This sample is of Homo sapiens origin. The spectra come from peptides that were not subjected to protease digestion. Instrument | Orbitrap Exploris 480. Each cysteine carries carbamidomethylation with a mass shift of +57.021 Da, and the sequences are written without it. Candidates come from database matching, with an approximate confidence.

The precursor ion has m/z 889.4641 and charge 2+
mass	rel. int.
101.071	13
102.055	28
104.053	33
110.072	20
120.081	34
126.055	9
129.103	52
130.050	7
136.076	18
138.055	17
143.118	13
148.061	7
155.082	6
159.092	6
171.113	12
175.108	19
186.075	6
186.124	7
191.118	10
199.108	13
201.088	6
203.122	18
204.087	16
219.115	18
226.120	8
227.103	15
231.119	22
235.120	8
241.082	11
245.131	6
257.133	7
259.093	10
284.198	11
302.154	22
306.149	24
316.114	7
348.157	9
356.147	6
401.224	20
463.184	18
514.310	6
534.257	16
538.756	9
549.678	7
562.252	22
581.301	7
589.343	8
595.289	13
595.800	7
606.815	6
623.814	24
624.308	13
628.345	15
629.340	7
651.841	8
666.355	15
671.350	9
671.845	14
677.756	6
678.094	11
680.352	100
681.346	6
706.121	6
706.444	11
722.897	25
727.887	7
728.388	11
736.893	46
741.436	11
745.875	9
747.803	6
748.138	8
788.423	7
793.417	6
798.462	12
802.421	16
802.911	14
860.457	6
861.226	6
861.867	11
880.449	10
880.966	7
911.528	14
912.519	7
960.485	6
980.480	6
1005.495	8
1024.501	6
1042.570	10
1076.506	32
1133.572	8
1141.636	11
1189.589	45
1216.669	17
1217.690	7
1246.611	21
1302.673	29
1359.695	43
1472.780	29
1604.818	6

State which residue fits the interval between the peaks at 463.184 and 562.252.
The separation is 99.068, consistent with valine (V) at residue mass 99.068.

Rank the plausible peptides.
FAEDVGSNKGAIIGLMVG
Estimated confidence: 99%
Could also be: none close

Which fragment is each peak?
  175.108 y2
  306.149 y3
  589.343 y6
  1216.669 y13
  219.115 b2
  348.157 b3
  463.184 b4
  562.252 b5
  1076.506 b11
  538.756 b11++
  1189.589 b12
  1302.673 b13
  651.841 b13++
  1359.695 b14
  680.352 b14++
  1472.780 b15
  736.893 b15++
  802.421 b16++
  401.224 y4-H2O
  1141.636 y12-H2O
  671.350 b14-H2O++
  671.845 b14-NH3++
  727.887 b15-H2O++
  191.118 a2
  534.257 a5
  143.118 int. IG-CO
  171.113 int. IG
  186.124 int. KG
  201.088 int. AE
  203.122 int. MV-CO
  231.119 int. MV
  245.131 int. LM
  284.198 int. IIG
  302.154 int. GLM
  316.114 int. AED
  102.055 Imm-E
  104.053 Imm-M
  120.081 Imm-F
  728.388 b15-H2O++ isotope

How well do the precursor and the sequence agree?
Referenced to the computed m/z of 889.4613, the error is +3.2 ppm.

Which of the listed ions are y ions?
y2, y3, y6 and y13.

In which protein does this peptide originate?
Amyloid-beta precursor protein (APP, P05067), residues 691 to 708.